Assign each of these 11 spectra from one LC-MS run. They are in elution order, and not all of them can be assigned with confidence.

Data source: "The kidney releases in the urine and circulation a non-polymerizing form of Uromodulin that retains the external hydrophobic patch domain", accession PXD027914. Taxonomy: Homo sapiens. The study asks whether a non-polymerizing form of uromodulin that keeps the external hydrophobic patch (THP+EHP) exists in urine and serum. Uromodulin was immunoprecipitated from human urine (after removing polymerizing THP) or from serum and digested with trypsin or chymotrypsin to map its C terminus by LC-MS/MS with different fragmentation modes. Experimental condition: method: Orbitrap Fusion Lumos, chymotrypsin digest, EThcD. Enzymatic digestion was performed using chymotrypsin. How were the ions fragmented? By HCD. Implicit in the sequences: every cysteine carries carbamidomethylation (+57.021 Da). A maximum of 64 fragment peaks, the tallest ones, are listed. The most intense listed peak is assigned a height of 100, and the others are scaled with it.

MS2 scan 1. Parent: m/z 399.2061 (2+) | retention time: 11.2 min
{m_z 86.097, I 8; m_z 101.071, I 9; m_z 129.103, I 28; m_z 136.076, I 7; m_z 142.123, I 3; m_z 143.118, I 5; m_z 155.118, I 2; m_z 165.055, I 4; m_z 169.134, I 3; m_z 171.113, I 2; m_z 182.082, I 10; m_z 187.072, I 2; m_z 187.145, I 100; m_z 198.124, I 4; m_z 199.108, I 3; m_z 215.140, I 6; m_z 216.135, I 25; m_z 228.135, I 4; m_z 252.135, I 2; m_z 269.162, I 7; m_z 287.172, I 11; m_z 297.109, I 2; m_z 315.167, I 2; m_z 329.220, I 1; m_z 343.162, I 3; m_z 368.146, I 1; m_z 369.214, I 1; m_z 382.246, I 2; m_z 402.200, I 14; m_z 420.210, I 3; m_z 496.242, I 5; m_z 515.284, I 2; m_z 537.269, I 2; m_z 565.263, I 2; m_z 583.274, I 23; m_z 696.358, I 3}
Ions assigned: {"182.082": "y1 +Y", "297.109": "y2 +D", "368.146": "y3 +A", "496.242": "y4 +K", "583.274": "y5 +S", "696.358": "y6 +L", "215.140": "b2 +TL", "565.263": "y5-H2O", "187.145": "a2", "187.072": "int. AD", "198.124": "int. SK-H2O", "216.135": "int. SK", "269.162": "int. SKA-H2O", "287.172": "int. SKA", "315.167": "int. KAD", "329.220": "int. LSK", "402.200": "int. SKAD", "86.097": "imm. L/I", "136.076": "imm. Y"}
Rank 1: TLSKADY [99%]
Molecular formula: C35H56N8O13
Precursor neutral mass: 796.398 Da

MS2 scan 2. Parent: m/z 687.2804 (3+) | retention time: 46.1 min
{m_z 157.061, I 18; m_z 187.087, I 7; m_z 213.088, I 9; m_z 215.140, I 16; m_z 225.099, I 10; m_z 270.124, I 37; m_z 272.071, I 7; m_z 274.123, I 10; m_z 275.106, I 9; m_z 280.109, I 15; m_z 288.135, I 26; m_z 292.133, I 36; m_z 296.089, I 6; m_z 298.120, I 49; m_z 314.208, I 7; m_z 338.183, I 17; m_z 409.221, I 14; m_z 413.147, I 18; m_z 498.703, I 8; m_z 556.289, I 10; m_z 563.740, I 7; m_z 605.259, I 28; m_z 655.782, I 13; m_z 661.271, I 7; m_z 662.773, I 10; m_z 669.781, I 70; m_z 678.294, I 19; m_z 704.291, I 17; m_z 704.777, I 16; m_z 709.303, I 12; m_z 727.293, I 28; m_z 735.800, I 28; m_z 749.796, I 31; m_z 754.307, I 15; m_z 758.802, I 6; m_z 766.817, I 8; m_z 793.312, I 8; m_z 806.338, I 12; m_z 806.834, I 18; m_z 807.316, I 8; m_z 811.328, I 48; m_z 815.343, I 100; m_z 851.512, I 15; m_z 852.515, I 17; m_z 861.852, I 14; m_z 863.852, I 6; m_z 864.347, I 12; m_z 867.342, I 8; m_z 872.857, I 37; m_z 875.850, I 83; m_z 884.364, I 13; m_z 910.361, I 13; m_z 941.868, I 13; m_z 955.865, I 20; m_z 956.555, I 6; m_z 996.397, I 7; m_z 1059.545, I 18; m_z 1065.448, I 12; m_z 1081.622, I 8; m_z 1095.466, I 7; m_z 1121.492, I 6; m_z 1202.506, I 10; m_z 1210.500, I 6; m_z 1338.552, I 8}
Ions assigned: {"292.133": "y2 +CL", "1065.448": "y8", "1202.506": "y9 +H", "709.303": "y11++ +SQ", "766.817": "y12++ +D", "815.343": "y13++ +P", "872.857": "y14++ +D", "274.123": "y2-H2O", "806.338": "y13-H2O++", "806.834": "y13-NH3++", "863.852": "y14-H2O++", "864.347": "y14-NH3++", "298.120": "b2-H2O", "413.147": "b3-H2O", "704.777": "b11-H2O++", "754.307": "b12-H2O++", "811.328": "b13-H2O++", "875.850": "b14-H2O++", "955.865": "b15-H2O++", "288.135": "a2", "213.088": "int. DP"}
Rank 1: EWDPDSQHCRDVNECL [90%]
Molecular formula: C83H122N26O32S2
Protein's organism: Homo sapiens
Precursor neutral mass: 2058.819 Da

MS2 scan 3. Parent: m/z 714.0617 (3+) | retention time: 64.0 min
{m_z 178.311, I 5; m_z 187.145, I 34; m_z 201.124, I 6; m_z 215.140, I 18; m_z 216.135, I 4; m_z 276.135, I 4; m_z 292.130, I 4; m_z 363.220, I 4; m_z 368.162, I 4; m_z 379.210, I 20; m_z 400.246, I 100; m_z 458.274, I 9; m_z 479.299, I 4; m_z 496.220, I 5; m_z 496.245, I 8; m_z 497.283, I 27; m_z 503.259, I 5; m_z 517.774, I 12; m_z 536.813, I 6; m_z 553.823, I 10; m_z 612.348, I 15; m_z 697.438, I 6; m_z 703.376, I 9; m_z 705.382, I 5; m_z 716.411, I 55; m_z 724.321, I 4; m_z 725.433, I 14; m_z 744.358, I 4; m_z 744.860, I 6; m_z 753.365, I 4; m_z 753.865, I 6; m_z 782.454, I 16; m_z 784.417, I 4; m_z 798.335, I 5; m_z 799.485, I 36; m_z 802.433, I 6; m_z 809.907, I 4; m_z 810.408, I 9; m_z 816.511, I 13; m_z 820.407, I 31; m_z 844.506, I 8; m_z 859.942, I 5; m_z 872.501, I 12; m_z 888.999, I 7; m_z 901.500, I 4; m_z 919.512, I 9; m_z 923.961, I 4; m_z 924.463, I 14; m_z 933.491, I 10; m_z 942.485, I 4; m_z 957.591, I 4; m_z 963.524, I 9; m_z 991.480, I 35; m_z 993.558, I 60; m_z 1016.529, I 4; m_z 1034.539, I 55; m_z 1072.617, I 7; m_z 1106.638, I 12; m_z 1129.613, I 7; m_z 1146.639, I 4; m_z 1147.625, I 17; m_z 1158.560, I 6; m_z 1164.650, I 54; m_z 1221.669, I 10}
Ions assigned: -
Rank 1: no reliable match
Precursor neutral mass: 2139.163 Da

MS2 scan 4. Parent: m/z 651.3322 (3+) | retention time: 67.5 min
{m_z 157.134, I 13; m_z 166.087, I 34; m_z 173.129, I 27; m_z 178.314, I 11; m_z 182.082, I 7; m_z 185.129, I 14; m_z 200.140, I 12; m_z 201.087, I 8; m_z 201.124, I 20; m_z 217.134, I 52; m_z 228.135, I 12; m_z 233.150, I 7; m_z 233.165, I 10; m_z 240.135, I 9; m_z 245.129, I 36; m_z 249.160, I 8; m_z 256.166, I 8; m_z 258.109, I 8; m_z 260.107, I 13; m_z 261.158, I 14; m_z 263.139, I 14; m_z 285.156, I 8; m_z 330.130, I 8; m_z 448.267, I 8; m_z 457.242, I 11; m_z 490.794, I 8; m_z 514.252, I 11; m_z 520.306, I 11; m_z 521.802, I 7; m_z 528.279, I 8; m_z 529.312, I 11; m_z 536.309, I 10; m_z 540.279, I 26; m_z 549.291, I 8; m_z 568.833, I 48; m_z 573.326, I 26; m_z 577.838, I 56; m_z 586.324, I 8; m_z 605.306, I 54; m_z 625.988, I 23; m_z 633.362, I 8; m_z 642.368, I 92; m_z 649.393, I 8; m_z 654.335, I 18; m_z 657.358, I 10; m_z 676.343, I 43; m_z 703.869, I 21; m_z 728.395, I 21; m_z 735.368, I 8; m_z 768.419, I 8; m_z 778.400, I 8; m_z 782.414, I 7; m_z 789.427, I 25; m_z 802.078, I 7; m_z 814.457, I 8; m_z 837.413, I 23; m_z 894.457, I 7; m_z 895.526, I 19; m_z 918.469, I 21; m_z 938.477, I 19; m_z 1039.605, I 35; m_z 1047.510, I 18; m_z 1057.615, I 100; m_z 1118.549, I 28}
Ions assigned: {"166.087": "y1 +F", "536.309": "y4 +KEL", "649.393": "y5 +L", "260.107": "b2 +MQ", "837.413": "b14++", "261.158": "y2-H2O"}
Rank 1: MQQKEATTEQQLKELF [90%]
Molecular formula: C84H138N22O29S
Protein's organism: Homo sapiens
Precursor neutral mass: 1950.975 Da

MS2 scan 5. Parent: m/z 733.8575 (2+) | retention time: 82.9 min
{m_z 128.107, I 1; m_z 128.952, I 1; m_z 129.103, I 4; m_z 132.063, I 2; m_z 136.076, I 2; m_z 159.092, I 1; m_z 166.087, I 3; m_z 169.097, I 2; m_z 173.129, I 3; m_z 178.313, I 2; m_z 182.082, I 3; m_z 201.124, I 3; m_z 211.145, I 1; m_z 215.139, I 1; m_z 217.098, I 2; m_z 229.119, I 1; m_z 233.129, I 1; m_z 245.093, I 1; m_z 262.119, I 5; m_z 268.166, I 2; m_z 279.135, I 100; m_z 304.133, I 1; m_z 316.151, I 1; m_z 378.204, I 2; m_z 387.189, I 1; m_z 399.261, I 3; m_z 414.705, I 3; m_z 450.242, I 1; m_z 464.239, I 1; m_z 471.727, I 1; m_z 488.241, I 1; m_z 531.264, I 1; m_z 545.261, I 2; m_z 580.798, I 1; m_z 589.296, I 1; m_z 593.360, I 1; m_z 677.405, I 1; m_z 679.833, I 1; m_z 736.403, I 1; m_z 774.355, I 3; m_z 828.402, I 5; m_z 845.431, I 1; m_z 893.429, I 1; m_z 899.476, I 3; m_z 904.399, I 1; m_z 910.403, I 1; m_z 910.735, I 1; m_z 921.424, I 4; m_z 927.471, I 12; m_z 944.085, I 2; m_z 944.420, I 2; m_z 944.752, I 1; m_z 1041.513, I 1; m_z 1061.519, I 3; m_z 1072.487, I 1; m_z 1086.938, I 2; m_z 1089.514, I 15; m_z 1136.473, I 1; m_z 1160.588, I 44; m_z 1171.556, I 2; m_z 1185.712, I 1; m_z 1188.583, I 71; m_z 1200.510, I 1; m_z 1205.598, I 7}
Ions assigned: {"182.082": "y1 +Y", "279.135": "y2 +P", "378.204": "y3 +V", "1205.598": "y11", "262.119": "b2 +FN", "774.355": "b7", "921.424": "b8 +F", "1089.514": "b10 +PA", "545.261": "b10++", "1188.583": "b11 +V", "245.093": "b2-NH3", "904.399": "b8-NH3", "1072.487": "b10-NH3", "1171.556": "b11-NH3", "893.429": "a8", "1061.519": "a10", "1160.588": "a11", "169.097": "int. PA", "268.166": "int. PAV", "136.076": "imm. Y"}
Rank 1: FNPGSRDFPAVPY [95%]
Molecular formula: C69H95N17O19
Precursor neutral mass: 1465.700 Da

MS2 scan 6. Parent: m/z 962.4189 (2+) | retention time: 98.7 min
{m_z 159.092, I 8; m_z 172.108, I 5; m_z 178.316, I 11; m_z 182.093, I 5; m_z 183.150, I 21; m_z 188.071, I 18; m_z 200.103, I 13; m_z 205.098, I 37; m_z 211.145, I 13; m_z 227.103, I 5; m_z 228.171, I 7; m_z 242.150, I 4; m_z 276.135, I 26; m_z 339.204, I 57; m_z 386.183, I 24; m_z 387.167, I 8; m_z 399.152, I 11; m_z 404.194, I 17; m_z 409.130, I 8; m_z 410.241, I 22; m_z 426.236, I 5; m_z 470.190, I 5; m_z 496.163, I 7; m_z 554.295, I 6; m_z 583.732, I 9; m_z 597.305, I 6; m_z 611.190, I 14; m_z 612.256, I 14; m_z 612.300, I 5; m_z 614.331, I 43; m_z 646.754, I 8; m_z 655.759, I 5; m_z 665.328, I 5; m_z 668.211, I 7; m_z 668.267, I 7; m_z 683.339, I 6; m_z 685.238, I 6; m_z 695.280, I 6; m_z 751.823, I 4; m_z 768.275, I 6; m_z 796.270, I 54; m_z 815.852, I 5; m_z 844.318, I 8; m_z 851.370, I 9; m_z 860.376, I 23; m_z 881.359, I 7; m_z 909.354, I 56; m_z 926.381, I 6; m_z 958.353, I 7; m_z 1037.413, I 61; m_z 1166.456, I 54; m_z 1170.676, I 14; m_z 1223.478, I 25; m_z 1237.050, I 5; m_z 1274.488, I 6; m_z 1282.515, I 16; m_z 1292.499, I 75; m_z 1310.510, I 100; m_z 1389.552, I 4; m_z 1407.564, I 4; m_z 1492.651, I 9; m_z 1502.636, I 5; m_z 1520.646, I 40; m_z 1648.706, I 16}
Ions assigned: -
Rank 1: not identified
Precursor neutral mass: 1922.823 Da

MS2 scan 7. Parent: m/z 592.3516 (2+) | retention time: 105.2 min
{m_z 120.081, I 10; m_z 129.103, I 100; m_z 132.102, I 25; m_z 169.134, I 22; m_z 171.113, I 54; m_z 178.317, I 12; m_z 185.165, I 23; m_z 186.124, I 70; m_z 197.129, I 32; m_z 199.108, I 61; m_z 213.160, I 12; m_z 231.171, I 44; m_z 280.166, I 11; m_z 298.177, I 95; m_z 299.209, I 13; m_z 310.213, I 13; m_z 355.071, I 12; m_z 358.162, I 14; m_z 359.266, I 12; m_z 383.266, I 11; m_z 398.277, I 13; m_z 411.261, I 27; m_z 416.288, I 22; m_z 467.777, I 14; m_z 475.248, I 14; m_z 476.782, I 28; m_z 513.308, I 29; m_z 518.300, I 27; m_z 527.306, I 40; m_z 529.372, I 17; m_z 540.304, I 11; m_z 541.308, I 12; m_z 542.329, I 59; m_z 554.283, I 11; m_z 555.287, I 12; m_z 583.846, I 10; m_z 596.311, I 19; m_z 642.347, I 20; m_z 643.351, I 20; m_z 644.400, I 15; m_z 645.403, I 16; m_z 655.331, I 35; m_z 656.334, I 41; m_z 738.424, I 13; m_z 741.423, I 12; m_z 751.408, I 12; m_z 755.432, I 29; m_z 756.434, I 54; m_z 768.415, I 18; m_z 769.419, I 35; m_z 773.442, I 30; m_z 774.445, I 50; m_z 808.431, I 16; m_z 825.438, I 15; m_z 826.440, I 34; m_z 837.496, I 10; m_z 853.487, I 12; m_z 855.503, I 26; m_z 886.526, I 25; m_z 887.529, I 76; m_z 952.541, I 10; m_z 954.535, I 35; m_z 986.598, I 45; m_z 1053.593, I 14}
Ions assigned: {"132.102": "y1 +L", "231.171": "y2 +V", "359.266": "y3 +K", "416.288": "y4 +G", "529.372": "y5 +I", "644.400": "y6 +D", "773.442": "y7 +E", "886.526": "y8 +I", "199.108": "b2 +TP", "298.177": "b3 +V", "411.261": "b4 +I", "540.304": "b5 +E", "655.331": "b6 +D", "768.415": "b7 +I", "825.438": "b8 +G", "213.160": "y2-H2O", "398.277": "y4-H2O", "755.432": "y7-H2O", "280.166": "b3-H2O", "171.113": "a2", "383.266": "a4", "299.209": "int. IGK", "310.213": "int. PVI", "358.162": "int. IED", "554.283": "int. PVIED"}
Rank 1: TPVIEDIGKVL [98%]
Molecular formula: C54H94N12O17
Protein's organism: Homo sapiens
Precursor neutral mass: 1182.689 Da

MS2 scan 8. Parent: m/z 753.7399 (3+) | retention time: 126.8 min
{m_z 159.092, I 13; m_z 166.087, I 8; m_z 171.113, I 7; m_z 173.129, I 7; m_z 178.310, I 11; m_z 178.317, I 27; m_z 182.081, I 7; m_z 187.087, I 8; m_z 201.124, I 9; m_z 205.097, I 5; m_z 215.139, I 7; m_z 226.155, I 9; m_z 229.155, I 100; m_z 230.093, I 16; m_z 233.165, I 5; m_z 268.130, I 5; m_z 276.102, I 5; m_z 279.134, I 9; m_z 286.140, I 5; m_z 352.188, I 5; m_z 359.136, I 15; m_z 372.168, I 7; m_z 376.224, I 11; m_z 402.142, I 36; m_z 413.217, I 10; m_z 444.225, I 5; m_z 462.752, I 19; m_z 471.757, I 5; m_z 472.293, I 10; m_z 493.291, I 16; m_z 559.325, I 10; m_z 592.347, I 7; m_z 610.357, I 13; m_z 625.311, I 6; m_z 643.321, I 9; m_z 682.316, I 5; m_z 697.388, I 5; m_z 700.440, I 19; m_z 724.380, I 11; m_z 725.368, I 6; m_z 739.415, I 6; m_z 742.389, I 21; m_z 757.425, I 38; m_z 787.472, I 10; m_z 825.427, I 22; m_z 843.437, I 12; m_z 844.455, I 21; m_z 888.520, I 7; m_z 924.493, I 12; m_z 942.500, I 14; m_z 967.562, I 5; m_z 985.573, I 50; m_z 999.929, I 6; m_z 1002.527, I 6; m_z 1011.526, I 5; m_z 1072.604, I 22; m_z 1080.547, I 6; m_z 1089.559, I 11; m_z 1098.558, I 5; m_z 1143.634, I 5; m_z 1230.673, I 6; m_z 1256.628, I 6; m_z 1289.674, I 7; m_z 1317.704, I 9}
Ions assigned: -
Rank 1: no peptide assigned
Precursor neutral mass: 2258.198 Da

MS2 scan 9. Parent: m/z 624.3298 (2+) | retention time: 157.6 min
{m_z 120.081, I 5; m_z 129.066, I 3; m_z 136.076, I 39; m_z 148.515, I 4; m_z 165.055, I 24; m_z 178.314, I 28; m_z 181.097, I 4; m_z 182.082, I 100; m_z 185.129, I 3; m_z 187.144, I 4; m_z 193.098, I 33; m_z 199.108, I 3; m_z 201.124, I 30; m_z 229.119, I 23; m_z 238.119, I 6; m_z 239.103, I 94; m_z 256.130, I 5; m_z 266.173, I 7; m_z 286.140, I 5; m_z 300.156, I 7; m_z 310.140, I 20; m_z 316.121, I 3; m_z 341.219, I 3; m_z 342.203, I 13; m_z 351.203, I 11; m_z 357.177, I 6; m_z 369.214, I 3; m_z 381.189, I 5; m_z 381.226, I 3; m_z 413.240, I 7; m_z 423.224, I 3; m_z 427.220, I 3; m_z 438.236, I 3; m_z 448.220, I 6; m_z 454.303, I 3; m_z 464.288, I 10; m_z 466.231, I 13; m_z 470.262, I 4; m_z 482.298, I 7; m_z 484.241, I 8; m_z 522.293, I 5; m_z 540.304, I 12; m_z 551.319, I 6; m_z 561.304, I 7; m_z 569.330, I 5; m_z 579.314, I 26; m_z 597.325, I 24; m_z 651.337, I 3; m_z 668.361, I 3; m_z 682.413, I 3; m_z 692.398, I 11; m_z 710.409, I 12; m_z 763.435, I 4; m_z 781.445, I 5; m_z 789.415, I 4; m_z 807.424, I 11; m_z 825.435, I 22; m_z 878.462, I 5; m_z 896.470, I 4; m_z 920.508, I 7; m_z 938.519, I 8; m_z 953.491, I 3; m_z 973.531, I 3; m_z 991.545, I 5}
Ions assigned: {"182.082": "y1 +Y", "239.103": "y2 +G", "310.140": "y3 +A", "423.224": "y4 +I", "651.337": "y6 +LD", "229.119": "b2 +DL", "286.140": "b3 +G", "484.241": "b5 +PT", "597.325": "b6 +I", "710.409": "b7 +L", "825.435": "b8 +D", "938.519": "b9 +I", "466.231": "b5-H2O", "579.314": "b6-H2O", "692.398": "b7-H2O", "807.424": "b8-H2O", "920.508": "b9-H2O", "991.545": "b10-H2O", "201.124": "a2", "569.330": "a6", "682.413": "a7", "129.066": "int. AG", "181.097": "int. PT-H2O", "185.129": "int. IA", "199.108": "int. PT", "238.119": "int. GPT-H2O", "256.130": "int. GPT", "300.156": "int. DIA", "342.203": "int. ILD", "357.177": "int. DIAG", "369.214": "int. LGPT", "413.240": "int. LDIA", "540.304": "int. PTILD", "136.076": "imm. Y"}
Rank 1: DLGPTILDIAGY [90%]
Molecular formula: C57H90N12O19
Precursor neutral mass: 1246.645 Da

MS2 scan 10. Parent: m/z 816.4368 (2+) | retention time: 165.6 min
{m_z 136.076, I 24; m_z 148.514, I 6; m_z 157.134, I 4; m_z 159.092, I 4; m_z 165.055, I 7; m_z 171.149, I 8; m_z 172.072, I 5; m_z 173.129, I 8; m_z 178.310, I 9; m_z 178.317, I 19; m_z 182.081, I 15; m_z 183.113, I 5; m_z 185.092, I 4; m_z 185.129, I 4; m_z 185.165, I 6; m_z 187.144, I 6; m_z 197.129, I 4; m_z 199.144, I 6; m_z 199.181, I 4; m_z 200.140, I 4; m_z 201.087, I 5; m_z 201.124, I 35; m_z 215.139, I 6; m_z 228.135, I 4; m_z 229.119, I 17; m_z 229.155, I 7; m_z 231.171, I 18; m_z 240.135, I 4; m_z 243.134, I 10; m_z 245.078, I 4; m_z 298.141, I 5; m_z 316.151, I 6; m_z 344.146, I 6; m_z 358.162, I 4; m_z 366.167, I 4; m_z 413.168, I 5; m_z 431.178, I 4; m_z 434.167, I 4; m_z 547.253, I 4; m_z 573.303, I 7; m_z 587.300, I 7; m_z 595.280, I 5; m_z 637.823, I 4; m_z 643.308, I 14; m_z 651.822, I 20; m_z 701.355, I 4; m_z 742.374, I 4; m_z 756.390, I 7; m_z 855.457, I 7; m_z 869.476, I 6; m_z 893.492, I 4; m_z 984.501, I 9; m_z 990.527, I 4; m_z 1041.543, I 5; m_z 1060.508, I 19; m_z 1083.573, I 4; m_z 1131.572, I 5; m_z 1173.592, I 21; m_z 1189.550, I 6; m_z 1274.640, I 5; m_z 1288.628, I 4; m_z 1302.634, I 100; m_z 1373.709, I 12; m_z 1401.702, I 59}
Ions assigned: {"231.171": "y2 +VL", "172.072": "b2 +GN", "434.167": "b4 +FD", "547.253": "b5 +I", "1060.508": "b9", "1173.592": "b10 +L", "587.300": "b10++", "1302.634": "b11 +E", "651.822": "b11++", "1401.702": "b12 +V", "701.355": "b12++", "643.308": "b6-NH3", "742.374": "b13-NH3++", "1274.640": "a11", "1373.709": "a12", "171.149": "int. VV-CO", "199.144": "int. VV", "201.124": "int. DI-CO", "215.139": "int. EL-CO", "229.119": "int. DI", "243.134": "int. EL", "245.078": "int. DE", "358.162": "int. DEL"}
Rank 1: GNFDILRDELEVVL [98%]
Molecular formula: C73H118N18O24
Protein's organism: Homo sapiens
Precursor neutral mass: 1630.859 Da

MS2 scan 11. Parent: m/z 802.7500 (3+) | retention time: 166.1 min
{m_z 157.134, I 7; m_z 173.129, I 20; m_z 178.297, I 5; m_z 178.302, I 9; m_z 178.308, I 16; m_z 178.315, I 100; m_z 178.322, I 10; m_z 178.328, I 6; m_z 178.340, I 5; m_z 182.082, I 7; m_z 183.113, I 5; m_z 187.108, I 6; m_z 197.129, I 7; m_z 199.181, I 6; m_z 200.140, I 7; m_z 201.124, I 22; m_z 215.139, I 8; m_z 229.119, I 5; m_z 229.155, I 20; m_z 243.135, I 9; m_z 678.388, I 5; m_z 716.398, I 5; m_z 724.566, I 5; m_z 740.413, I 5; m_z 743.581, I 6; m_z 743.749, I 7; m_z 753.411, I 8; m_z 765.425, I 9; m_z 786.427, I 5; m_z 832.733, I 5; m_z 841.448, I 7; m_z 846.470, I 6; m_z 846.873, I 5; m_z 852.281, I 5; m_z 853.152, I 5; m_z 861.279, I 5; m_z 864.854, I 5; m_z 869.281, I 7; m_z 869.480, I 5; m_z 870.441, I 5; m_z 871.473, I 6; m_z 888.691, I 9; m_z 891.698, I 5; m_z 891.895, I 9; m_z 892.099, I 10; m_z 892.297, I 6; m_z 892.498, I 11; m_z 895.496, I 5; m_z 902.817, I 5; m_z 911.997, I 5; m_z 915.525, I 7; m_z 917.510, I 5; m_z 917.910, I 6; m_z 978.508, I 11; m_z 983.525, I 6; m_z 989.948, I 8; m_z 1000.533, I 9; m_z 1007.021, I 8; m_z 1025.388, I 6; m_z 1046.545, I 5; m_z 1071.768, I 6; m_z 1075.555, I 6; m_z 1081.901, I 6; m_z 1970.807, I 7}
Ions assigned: -
Rank 1: no confident match
Precursor neutral mass: 2405.228 Da